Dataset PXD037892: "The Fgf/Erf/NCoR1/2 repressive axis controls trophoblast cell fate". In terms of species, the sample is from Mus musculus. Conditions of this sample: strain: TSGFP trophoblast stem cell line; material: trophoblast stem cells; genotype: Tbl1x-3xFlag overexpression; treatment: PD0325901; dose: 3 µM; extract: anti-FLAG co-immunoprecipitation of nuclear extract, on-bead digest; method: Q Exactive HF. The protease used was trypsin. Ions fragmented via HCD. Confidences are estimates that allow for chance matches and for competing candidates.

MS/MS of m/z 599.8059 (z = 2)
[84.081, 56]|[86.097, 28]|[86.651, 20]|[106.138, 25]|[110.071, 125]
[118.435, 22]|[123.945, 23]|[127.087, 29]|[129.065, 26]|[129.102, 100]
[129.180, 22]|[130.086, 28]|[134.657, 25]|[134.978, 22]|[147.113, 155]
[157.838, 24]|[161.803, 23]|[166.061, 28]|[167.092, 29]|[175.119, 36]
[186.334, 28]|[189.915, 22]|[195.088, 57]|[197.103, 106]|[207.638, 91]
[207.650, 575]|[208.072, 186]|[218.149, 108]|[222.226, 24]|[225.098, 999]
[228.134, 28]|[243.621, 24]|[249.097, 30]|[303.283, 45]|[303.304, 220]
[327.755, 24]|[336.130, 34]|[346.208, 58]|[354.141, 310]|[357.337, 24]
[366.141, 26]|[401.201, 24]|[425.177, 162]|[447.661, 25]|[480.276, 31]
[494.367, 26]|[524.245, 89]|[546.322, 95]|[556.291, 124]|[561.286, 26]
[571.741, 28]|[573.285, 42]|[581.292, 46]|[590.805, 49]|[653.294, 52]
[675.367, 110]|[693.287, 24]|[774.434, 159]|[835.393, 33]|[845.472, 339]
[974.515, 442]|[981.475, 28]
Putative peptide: SHEAVESLQAK
Match probability: 99%
Formula: C50H83N15O19
Monoisotopic mass: 1197.5990 Da
Cleavages seen: 9 of 10
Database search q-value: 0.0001
Taxon: Mus musculus
Order not shown by the fragments: S7-L8
Peak labels: imm. K-NH3 at 84.081; imm. L/I at 86.097; imm. H at 110.071; y1-H2O at 129.102; y1-NH3 at 130.086; y1 at 147.113; a2 at 197.103; y2 at 218.149; b2 at 225.098; b3-H2O at 336.130; y3 at 346.208; b3 at 354.141; b4 at 425.177; b5 at 524.245; y5 at 546.322; y10^2+ at 556.291; p-H2O^2+ at 590.805; b6 at 653.294; y6 at 675.367; y7 at 774.434; b8-H2O at 835.393; y8 at 845.472; y9 at 974.515